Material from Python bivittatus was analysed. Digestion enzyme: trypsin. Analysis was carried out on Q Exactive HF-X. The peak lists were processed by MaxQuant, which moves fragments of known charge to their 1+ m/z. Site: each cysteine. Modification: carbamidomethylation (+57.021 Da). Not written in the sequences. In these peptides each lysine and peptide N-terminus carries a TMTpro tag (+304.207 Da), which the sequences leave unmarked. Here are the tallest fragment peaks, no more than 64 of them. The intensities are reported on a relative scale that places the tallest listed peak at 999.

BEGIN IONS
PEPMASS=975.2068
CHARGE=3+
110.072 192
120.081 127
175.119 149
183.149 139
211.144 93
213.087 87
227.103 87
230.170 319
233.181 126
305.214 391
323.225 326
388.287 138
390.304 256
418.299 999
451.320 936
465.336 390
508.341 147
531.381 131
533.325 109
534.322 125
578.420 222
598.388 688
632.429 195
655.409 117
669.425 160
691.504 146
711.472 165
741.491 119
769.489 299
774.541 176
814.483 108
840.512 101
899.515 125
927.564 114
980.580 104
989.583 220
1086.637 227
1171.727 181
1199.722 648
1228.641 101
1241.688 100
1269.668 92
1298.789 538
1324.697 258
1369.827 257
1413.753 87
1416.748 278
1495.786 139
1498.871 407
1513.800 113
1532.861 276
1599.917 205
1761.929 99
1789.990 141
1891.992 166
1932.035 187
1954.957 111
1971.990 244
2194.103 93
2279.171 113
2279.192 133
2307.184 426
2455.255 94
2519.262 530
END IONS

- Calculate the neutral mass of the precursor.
  2922.599 Da, where the mass equals 3 times (m/z − 1.00728).

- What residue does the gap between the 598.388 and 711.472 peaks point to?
  A residue mass of 113.084, that of leucine or isoleucine (L/I), matches the observed gap of 113.084.

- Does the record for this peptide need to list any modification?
  No modification to report.

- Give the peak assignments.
    451.320 y1 +K
  598.388 y2 +F
  711.472 y3 +I
  840.512 y4 +E
  1324.697 y8
  989.583 b6
  1086.637 b7 +P
  1199.722 b8 +L
  1298.789 b9 +V
  1369.827 b10 +A
  1498.871 b11 +E
  1599.917 b12 +T
  1228.641 b19-NH3++
  1171.727 a8
  120.081 imm(F)
  305.214 intact tag

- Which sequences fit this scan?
  RPAFVNPLVAETPEEEEIFK (99%)

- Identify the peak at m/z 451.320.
  The ion at m/z 451.320 is y1, corresponding to the last residue (K), charge 1+.